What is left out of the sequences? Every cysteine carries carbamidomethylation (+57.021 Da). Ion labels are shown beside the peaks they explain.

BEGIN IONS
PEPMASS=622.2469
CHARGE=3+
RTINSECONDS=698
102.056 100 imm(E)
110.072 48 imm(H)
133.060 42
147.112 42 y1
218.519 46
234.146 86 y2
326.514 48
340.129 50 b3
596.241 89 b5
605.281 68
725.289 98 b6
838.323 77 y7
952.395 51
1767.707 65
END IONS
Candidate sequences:
* DSHQQESTNNDEDMSK (confidence 90%)
Bond coverage: 6 of 15; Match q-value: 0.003; Source protein: Proenkephalin-A (Penk, P22005); Location: 170-185; Neutral mass: 1863.719 Da; Stretches of unproven order: D1-H3, S7-N9, N10-M14

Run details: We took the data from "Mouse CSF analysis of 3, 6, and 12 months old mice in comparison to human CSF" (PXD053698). The study's record names Homo sapiens and Mus musculus. The study develops an improved cisterna magna sampling method that yields larger volumes of blood-free cerebrospinal fluid from individual mice. Mouse CSF from wild-type mice at 3, 6 and 12 months, including repeated sampling of the same mice, was profiled by label-free proteomics and compared with human CSF from subjects without neurological disease. Sample conditions: material: cerebrospinal fluid. Protease used: trypsin. Data were collected with HCD fragmentation on Q Exactive.